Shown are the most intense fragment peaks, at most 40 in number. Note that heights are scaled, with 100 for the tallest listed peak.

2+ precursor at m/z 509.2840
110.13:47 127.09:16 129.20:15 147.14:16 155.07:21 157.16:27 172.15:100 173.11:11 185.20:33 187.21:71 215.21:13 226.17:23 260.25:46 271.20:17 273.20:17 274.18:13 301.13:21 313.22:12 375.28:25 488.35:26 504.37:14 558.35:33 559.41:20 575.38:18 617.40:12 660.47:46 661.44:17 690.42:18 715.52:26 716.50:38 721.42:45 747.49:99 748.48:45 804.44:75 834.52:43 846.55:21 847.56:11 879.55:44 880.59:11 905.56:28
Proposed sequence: GNVSTAIDIK (confident)
PTMs: none
Calculated mass: 1016.5502 Da
Mass error: +3.2 ppm
Bonds covered: 8 of 9
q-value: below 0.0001
From protein: Glutamine synthetase (Nmar_1771, A9A3W7)
Residues: 175-184
Protein's organism: Nitrosopumilus maritimus
Precursor neutral mass: 1016.553 Da
Residues the ladder does not order: G1-N2
Matched peaks:
172.15	b2
747.49	y7
260.25	y2
660.47	y6
748.48	y7 iso1
488.35	y4
375.28	y3
846.55	y8
155.07	b2-NH3
559.41	y5
271.20	b3
661.44	y6 iso1
147.14	y1
129.20	y1-H2O
847.56	y8 iso1

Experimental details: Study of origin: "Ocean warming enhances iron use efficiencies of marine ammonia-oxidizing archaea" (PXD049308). Organism(s): Nitrosopumilus maritimus SCM1. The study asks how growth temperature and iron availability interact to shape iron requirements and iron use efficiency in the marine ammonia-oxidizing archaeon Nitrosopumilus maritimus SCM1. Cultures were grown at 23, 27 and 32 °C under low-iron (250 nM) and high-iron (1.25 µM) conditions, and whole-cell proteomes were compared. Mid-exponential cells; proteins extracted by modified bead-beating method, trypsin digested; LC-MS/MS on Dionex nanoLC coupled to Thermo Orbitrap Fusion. Sample conditions: strain: SCM1; material: whole cells; medium: trace metal clean medium with 1 mM ammonia. The enzyme used for digestion was trypsin. MS used: Orbitrap Fusion. Fragments were measured at unit resolution, so match them within 0.5 m/z.